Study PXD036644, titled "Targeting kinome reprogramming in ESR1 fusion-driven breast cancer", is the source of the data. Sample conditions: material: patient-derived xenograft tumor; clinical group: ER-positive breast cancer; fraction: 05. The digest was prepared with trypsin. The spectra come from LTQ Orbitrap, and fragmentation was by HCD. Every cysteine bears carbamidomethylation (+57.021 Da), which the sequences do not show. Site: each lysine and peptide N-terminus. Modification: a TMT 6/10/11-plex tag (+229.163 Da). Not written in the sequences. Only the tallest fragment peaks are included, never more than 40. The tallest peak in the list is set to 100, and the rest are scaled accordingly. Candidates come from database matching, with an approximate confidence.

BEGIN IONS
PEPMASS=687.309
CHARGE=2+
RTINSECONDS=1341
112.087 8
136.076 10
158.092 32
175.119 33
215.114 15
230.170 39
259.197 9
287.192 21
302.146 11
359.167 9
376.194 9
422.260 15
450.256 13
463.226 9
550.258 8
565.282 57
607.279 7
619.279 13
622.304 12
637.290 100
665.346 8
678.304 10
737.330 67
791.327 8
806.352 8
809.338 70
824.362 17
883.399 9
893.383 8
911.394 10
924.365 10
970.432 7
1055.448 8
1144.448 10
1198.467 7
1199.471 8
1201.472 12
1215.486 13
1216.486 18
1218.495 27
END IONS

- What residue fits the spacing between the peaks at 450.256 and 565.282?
  Observed difference: 115.026. Matching residue: aspartate (D). Residue mass: 115.027.

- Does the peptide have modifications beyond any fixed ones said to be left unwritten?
  No, none.

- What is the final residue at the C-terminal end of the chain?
  That is arginine (R).

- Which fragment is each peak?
  175.119 = y1, 376.194 = y4, 463.226 = y5, 550.258 = y6, 637.290 = y7, 809.338 = y9, 924.365 = y10, 287.192 = b1, 450.256 = b2, 565.282 = b3, 622.304 = b4, 737.330 = b5, 824.362 = b6, 911.394 = b7, 1055.448 = b9, 158.092 = y1-NH3, 215.114 = y2-NH3, 302.146 = y3-NH3, 359.167 = y4-NH3, 619.279 = y7-H2O, 791.327 = y9-H2O, 806.352 = b6-H2O, 893.383 = b7-H2O, 259.197 = a1, 422.260 = a2, 883.399 = a7, 678.304 = p-H2O++, 112.087 = imm. R-NH3, 136.076 = imm. Y, 230.170 = tag ion

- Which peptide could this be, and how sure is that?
  GYDGDSSSGSGR
How sure: 99%
Could also be: none in contention

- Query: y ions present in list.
  y1, y4, y5, y6, y7, y9 and y10.

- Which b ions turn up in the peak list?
  b1, b2, b3, b4, b5, b6, b7 and b9.